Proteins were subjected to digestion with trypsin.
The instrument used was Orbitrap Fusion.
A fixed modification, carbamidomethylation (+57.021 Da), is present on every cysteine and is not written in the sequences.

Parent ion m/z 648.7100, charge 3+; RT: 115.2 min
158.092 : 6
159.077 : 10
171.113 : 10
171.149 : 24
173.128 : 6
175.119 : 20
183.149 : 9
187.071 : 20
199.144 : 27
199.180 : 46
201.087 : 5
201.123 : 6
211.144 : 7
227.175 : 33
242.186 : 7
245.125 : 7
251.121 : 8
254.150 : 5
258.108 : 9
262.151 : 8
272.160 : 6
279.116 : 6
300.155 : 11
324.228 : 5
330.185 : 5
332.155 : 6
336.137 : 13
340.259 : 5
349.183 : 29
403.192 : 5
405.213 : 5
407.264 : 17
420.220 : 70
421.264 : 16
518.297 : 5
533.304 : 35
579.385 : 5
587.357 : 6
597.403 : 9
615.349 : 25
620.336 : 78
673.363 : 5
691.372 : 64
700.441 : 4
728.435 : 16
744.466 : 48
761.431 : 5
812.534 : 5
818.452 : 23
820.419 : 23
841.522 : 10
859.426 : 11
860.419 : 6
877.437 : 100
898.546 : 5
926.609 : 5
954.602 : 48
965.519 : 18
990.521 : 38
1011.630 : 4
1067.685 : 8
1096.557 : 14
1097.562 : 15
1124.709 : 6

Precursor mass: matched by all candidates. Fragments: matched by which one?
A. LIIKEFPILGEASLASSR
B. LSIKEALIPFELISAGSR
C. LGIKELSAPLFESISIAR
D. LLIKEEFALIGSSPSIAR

It's A: LIIKEFPILGEASLASSR. Counting the matched b and y ions gives 19 for A, 3 for B, 3 for C and 4 for D.

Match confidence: 99%
Ion assignments:
mz,ion
877.437,y9
620.336,y6
420.220,y4
691.372,y7
954.602,b8
744.466,b6
199.180,a2
990.521,y10
533.304,y5
227.175,b2
349.183,y3
820.419,y8
187.071,internal-GE
175.119,y1
421.264,b7 2+
300.155,internal-LGE
859.426,y9-H2O
841.522,b7
171.113,internal-LG
159.077,internal-AS
183.149,internal-PI-CO
258.108,internal-GEA
597.403,b5
1067.685,b9
262.151,y2
211.144,internal-PI
245.125,y2-NH3
242.186,internal-IK
158.092,y1-NH3
860.419,y9-NH3
332.155,y3-NH3
201.123,internal-SL
1124.709,b10
272.160,internal-ASL
173.128,internal-SL-CO
324.228,internal-PIL
254.150,internal-ASL-H2O
340.259,b3
405.213,internal-KEF
403.192,y4-NH3
579.385,b5-H2O
518.297,internal-IKEF
926.609,a8
201.087,internal-EA
673.363,y7-H2O
Likely also present: VVMFGLPGAFTR, 2+, precursor 647.85. Ions: b2 199.144, b3 330.185, y7 761.431, y8 818.452, y9 965.519, y10 1096.557